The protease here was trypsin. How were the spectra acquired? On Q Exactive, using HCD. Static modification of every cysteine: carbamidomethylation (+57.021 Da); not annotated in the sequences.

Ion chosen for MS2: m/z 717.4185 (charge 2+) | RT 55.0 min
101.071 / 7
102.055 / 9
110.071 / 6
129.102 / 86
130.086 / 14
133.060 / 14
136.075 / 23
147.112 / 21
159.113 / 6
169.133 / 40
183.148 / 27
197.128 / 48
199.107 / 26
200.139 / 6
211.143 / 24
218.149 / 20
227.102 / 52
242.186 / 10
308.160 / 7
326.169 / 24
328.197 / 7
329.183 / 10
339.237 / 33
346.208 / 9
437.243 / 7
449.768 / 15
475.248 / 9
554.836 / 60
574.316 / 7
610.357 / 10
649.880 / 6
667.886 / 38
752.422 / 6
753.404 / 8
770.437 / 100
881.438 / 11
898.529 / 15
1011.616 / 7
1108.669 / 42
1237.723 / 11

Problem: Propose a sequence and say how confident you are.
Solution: VPEPLKPVVEQAK
Est. probability: 0.99

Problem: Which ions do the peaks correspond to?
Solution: 147.11 is y1, 218.15 is y2, 346.21 is y3, 475.25 is y4, 574.32 is y5, 770.44 is y7, 898.53 is y8, 449.77 is y8++, 1011.62 is y9, 1108.67 is y10, 554.84 is y10++, 667.89 is y12++, 197.13 is b2, 326.17 is b3, 129.10 is y1-H2O, 130.09 is y1-NH3, 200.14 is y2-H2O, 328.20 is y3-H2O, 329.18 is y3-NH3, 752.42 is y7-H2O, 753.40 is y7-NH3, 610.36 is y11-H2O++, 308.16 is b3-H2O, 169.13 is a2, 183.15 is int. PL-CO, 199.11 is int. PE-CO, 211.14 is int. PL, 227.10 is int. PE, 242.19 is int. LK, 339.24 is int. PLK, 101.07 is imm(Q), 102.06 is imm(E)